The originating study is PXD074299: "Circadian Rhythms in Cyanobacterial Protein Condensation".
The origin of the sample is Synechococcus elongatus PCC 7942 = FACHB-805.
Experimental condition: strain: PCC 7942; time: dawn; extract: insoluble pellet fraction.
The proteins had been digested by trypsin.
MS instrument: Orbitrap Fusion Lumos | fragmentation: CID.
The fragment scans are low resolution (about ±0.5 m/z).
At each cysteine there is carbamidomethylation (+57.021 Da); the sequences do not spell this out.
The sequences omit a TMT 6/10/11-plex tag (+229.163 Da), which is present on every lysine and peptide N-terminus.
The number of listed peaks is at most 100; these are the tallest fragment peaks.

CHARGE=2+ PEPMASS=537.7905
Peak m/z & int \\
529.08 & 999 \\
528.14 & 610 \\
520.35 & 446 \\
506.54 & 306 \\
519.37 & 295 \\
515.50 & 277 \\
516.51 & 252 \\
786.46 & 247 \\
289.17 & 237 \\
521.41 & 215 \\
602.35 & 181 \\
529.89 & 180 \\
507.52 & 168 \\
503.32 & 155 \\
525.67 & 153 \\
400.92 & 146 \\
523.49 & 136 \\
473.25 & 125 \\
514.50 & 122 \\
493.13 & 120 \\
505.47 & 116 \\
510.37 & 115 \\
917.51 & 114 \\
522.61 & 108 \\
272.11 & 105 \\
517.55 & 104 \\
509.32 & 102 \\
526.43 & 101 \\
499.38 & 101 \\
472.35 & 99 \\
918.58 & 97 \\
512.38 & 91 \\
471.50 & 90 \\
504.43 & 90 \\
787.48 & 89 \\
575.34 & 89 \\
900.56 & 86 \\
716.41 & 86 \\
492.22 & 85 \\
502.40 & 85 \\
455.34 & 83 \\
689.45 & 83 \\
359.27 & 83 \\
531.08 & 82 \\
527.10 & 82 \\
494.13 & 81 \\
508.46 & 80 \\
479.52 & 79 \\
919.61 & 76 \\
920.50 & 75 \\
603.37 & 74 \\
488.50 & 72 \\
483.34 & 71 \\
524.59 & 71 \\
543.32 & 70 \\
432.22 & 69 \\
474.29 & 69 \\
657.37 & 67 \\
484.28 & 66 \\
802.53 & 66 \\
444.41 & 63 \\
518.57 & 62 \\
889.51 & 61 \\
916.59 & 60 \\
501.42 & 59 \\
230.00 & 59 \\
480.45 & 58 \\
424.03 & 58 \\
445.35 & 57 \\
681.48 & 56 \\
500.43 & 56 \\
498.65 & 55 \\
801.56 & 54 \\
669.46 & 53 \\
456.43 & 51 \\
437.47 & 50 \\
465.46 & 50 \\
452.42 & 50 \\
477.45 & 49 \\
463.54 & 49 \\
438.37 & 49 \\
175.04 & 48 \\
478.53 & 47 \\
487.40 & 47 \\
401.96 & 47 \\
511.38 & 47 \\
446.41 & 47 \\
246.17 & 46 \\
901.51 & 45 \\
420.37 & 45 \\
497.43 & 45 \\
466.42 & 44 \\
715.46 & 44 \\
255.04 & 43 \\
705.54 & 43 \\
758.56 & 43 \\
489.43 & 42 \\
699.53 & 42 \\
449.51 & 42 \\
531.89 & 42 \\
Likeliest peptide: ELANENR
How sure: 98%
Molecular formula: C41[13C]4H76N13[15N]O16 | Calculated mass: 1073.5668 Da | Error: -0.4 ppm | Share of listed intensity explained: 21%
Identified fragments: 175.04 = y1, 272.11 = y2-NH3, 289.17 = y2, 359.27 = b1, 444.41 = a2, 472.35 = b2, 529.08 = p-H2O++, 543.32 = b3, 657.37 = b4, 716.41 = y6, 786.46 = b5, 787.48 = b5 isotope, 900.56 = b6, 901.51 = b6 isotope